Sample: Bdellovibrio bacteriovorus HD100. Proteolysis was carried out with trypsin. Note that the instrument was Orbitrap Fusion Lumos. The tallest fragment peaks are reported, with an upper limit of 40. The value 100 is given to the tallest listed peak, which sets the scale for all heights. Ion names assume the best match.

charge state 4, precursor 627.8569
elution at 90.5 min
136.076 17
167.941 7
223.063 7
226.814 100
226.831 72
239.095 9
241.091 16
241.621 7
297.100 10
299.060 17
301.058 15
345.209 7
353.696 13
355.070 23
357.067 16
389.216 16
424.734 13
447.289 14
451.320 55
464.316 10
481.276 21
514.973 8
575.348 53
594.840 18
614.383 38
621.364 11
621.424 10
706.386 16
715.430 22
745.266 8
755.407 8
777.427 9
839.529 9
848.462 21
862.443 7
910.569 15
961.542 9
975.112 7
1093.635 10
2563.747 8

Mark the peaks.
451.320 is y1 +K(tmtpro); 614.383 is y2 +Y; 715.430 is y3 +T; 447.289 is b2 +(tmtpro)-AA; 575.348 is b3 +Q; 706.386 is b4 +M; 777.427 is b5 +A; 848.462 is b6 +A; 961.542 is b7 +L; 136.076 is imm(Y)

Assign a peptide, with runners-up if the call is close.
(tmtpro)-AAQMAALNLSEIYLTYK(tmtpro) (prob. 0.99)

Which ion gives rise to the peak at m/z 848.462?
The ion observed at m/z 848.462 is b6. It represents the first 6 residues (AAQMAA), charge 1+.

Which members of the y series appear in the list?
y1, y2 and y3.

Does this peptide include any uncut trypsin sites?
Zero missed sites.